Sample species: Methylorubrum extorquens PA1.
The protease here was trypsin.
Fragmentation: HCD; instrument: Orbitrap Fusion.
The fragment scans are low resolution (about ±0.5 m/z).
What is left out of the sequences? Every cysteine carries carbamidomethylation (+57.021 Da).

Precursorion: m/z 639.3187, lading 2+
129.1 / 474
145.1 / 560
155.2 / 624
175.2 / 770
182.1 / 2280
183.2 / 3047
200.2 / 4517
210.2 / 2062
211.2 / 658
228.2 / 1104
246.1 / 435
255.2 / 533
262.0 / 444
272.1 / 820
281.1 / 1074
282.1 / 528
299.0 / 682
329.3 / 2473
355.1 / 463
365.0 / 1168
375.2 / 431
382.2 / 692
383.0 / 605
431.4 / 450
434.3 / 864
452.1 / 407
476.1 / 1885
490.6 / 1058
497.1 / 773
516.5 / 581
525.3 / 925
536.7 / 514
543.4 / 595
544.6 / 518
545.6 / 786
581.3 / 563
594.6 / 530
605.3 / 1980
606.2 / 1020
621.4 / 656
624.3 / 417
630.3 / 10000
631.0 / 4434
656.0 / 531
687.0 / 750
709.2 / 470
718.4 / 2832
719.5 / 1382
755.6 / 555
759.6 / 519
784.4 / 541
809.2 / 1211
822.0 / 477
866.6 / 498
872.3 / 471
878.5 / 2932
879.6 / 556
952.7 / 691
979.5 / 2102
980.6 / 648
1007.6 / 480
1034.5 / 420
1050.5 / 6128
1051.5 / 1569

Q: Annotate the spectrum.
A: 175.2: y1 +R; 272.1: y2 +P; 329.3: y3 +G; 476.1: y4 +F; 605.3: y5 +E; 718.4: y6 +L; 878.5: y7 +C; 979.5: y8 +T; 1050.5: y9 +A; 228.2: b2 +QV; 255.2: y2-NH3; 210.2: b2-H2O; 281.1: b3-H2O; 382.2: b4-H2O; 784.4: b7-H2O; 200.2: a2; 630.3: p-H2O 2+; 606.2: y5 M+1; 719.5: y6 M+1; 879.6: y7 M+1; 980.6: y8 M+1; 1051.5: y9 M+1

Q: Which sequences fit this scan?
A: QVATCLEFGPR (99%)

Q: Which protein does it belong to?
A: Transaldolase (tal, A0AAX3WE21), residues 844 to 854.

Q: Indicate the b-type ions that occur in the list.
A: b2.